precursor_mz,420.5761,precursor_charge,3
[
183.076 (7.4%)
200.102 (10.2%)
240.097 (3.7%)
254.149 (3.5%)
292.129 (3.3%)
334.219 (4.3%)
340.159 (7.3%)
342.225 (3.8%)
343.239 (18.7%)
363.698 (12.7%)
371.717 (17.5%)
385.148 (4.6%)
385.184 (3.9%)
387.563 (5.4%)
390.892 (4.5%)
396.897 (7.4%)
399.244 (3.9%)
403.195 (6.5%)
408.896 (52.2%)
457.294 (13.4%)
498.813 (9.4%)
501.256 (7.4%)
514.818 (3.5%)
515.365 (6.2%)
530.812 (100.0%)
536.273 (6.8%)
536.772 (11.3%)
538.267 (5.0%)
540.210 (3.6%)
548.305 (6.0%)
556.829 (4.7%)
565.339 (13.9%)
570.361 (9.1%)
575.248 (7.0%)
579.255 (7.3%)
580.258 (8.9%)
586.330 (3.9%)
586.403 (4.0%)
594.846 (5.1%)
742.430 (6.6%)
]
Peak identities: 515.365 is y4, 586.403 is y5, 343.239 is y6²⁺, 457.294 is y8²⁺, 530.812 is y9²⁺, 594.846 is y10²⁺, 396.897 is y10³⁺, 200.102 is b2, 575.248 is b5, 498.813 is y9-CH4SO²⁺, 586.330 is y10-NH3²⁺, 183.076 is b2-NH3, 548.305 is b10-H2O²⁺, 399.244 is p-CH4SO³⁺
Possible identities:
* AQM(+15.99)LDVAIRVK (99%)
Modified residues: oxidation on M3
Precursor mass error: -0.2 ppm
Bond coverage: 6 of 10
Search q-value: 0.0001
Precursor neutral mass: 1258.706 Da
Residues the ladder does not order: L4-D5, I8-K11

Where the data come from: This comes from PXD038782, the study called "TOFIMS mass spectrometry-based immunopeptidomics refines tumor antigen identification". The sample was taken from Homo sapiens. Recorded for this sample: extract: HLA ligand immunoaffinity purification; method: Orbitrap Fusion Lumos DDA. No digest: the peptides were measured without adding a protease. Fragmentation used: CID.